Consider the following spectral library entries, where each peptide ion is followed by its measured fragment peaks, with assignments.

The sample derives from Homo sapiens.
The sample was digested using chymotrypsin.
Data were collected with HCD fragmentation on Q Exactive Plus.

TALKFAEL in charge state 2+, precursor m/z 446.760
```text
101.071  0.149
102.055  0.093 <E immonium>
110.072  0.087
120.081  0.455 <F immonium>
129.102  0.435
132.102  0.470 <y1>
136.076  0.044
145.097  1.000 <a2>
149.023  0.044
157.134  0.039
159.092  0.029
166.086  0.215
167.055  0.058
169.098  0.029
173.092  0.434 <b2>
182.081  0.030
188.071  0.052
197.128  0.092
201.087  0.042 <int AE>
201.124  0.064
219.112  0.091 <int FA>
237.124  0.037
242.150  0.033
242.186  0.138 <int LK>
243.134  0.200 <y2-H2O>
251.151  0.030
255.158  0.060
261.145  0.040 <y2>
268.166  0.044 <b3-H2O>
279.141  0.029
286.177  0.038 <b3>
304.166  0.036
328.675  0.096
347.209  0.032 <int KFA>
348.155  0.131 <int FAE>
359.027  0.090
360.029  0.092
361.026  0.193
365.199  0.065
375.205  0.067
389.256  0.077 <int LKF>
410.239  0.038
450.773  0.029
460.293  0.104 <int ALKF>
461.240  0.034 <y4-H2O>
476.249  0.096 <int KFAE>
479.249  0.050 <y4>
504.244  0.056
508.286  0.054
509.308  0.161
531.327  0.041
543.333  0.066 <b5-H2O>
561.341  0.087 <b5>
589.338  0.142 <y5-H2O>
607.345  0.141 <y5>
614.356  0.034
632.381  0.109 <b6>
656.341  0.035
660.372  0.067
702.421  0.036 <y6-H2O>
720.429  0.244 <y6>
743.411  0.033 <b7-H2O>
761.428  0.060 <b7>
791.469  0.062 <y7>
```
Confidence in the match: very strong, 99%

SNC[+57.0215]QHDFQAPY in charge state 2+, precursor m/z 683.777
```text
101.071  0.030 <Q immonium>
110.071  0.066 <H immonium>
120.081  0.097 <F immonium>
129.102  0.097
133.043  0.013 <C(cam) immonium>
136.076  0.034 <Y immonium>
141.102  0.027 <int AP-CO>
159.092  0.013
169.097  0.052 <int AP>
178.053  0.101
182.081  0.037 <y1>
202.082  0.018 <b2>
210.025  0.061
219.149  0.064
233.128  0.019
279.133  1.000 <y2>
350.171  0.066 <y3>
355.070  0.027
359.028  0.046
429.088  0.042
453.678  0.027
500.679  0.013 <b8-NH3^2+>
509.195  0.015 <b8^2+>
528.221  0.023 <int QHDF>
566.294  0.014
599.243  0.042
601.285  0.034
627.231  0.041 <b5>
662.001  0.015
662.352  0.023
662.678  0.013
663.015  0.016
668.358  0.069
668.691  0.095
669.024  0.048
677.366  0.018
677.709  0.020
704.351  0.015
724.242  0.014 <b6-H2O>
725.230  0.017 <b6-NH3>
742.257  0.100 <b6>
787.355  0.015
787.862  0.020
809.898  0.015
861.328  0.029 <a7>
864.371  0.014
871.311  0.015 <b7-H2O>
887.341  0.014
889.325  0.077 <b7>
900.933  0.021
901.421  0.042
906.353  0.037
907.341  0.015
960.434  0.015
989.380  0.013
999.368  0.020 <b8-H2O>
1000.356  0.028 <b8-NH3>
1017.383  0.171 <b8>
1044.417  0.028
1060.427  0.031 <a9>
1070.399  0.018 <b9-H2O>
1071.394  0.055 <b9-NH3>
1072.374  0.016
1088.419  0.206 <b9>
```
Confidence in the match: very strong, 99%